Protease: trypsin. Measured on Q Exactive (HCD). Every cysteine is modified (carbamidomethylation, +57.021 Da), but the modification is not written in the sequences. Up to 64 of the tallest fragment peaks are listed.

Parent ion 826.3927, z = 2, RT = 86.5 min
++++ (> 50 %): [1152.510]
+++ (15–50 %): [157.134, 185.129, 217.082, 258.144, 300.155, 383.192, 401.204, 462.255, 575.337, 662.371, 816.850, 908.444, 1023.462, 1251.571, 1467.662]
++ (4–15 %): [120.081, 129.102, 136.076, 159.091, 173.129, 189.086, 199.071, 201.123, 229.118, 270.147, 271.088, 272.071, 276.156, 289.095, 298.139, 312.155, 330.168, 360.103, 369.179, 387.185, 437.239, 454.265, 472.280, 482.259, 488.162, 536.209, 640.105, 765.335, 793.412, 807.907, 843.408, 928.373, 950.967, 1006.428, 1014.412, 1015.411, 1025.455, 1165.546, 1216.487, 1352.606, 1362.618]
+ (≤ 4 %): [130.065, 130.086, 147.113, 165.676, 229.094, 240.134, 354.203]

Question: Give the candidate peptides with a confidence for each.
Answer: ALDTVEDDMSISVEK
Reliability: 99%

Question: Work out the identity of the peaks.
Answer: y1 147.113, y2 276.156, y4 462.255, y5 575.337, y6 662.371, y7 793.412, y8 908.444, y9 1023.462, y10 1152.510, y11 1251.571, y13 1467.662, b2 185.129, b3 300.155, b4 401.204, y1-18 129.102, y1-17 130.086, y2-18 258.144, y9-17 1006.428, b4-18 383.192, b5-18 482.259, a2 157.134, internal TV-28 173.129, internal DT-28 189.086, internal DT-18 199.071, internal TV 201.123, internal DT 217.082, internal LD 229.118, internal LDT-18 312.155, internal LDT 330.168, internal EDD 360.103

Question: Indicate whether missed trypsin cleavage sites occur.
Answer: No, none.

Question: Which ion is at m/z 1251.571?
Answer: m/z 1251.571 is identified as y11, representing the last 11 residues (VEDDMSISVEK), charge 1+.

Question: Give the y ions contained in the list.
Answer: y1, y2, y4, y5, y6, y7, y8, y9, y10, y11 and y13.